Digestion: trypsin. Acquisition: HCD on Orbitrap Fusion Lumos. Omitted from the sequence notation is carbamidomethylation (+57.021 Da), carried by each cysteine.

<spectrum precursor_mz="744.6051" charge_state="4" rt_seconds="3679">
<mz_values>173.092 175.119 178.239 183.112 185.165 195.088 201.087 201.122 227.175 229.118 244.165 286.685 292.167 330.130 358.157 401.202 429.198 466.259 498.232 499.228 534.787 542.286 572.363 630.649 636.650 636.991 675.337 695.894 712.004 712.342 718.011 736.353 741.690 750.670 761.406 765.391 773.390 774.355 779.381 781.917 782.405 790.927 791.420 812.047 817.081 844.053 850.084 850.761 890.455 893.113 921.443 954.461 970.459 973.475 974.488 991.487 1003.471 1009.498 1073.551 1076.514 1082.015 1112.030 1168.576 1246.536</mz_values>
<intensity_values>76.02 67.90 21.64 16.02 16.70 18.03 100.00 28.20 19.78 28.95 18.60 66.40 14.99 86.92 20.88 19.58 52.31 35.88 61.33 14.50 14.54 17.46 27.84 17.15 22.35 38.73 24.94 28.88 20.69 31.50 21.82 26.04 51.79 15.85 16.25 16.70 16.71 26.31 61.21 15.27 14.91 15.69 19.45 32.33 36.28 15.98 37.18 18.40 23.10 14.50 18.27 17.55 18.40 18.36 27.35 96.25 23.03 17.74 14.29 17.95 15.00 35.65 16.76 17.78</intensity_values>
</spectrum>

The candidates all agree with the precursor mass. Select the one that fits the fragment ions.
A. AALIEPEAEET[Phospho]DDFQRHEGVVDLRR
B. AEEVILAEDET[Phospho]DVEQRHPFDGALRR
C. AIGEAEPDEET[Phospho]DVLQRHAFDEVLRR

B, i.e. AEEVILAEDET[Phospho]DVEQRHPFDGALRR. b and y ions with a match: 1 for A, 14 for B and 1 for C.

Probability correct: 99%
What each peak is: [(173.092, "a2"), (175.119, "y1"), (201.087, "b2"), (201.122, "int(EV-CO)"), (227.175, "int(IL)"), (229.118, "int(EV)"), (286.685, "y5++"), (330.130, "b3"), (401.202, "a4"), (429.198, "b4"), (466.259, "y8++"), (534.787, "y9++"), (542.286, "b5"), (572.363, "y5"), (750.670, "y18+++"), (774.355, "y19+++"), (781.917, "y13-H2O++"), (782.405, "y13-NH3++"), (790.927, "y13++"), (812.047, "y20+++"), (1003.471, "y16++"), (1076.514, "y18-H3PO4++"), (1112.030, "y19-H3PO4++"), (1168.576, "y20-H3PO4++")]